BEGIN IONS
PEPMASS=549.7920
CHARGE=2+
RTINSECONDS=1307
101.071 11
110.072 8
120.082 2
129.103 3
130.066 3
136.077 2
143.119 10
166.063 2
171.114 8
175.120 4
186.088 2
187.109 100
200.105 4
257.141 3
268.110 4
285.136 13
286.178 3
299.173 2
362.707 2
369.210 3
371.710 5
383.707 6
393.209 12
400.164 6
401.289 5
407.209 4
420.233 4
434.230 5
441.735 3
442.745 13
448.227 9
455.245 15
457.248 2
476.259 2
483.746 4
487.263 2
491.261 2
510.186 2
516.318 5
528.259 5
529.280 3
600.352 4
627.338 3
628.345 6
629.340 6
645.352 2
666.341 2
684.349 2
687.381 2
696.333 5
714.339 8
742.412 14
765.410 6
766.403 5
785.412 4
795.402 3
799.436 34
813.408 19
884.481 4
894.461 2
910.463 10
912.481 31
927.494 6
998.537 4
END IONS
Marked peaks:
- y2, 187.109
- y3, 286.178
- y8++, 476.259
- b2, 285.136
- b3, 400.164
- b4, 528.259
- b5, 714.339
- b6, 813.408
- b6++, 407.209
- b7, 912.481
- b5-H2O, 696.333
- b6-H2O, 795.402
- b7-H2O, 894.461
- b7-NH3++, 448.227
- a2, 257.141
- a6, 785.412
- a7, 884.481
- int DKWV, 529.280
- immonium H, 110.072
- immonium F, 120.082
Assignment: FHDKWVVPA
Conf.: 0.99
Mods: none
Precursor error: +3.3 ppm
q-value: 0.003
Source protein: Methylene-tetrahydrofolate reductase C terminal (SAMN02745219_00965, A0A1M6DLW0)
Protein positions: 105-113
Precursor neutral mass: 1097.569 Da
Peptide ends: one end was not made by the enzyme

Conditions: Sampled organism(s): Desulfofundulus sp. TPOSR. The digestion used trypsin. MS instrument: Orbitrap Exploris 480 | fragmentation: HCD.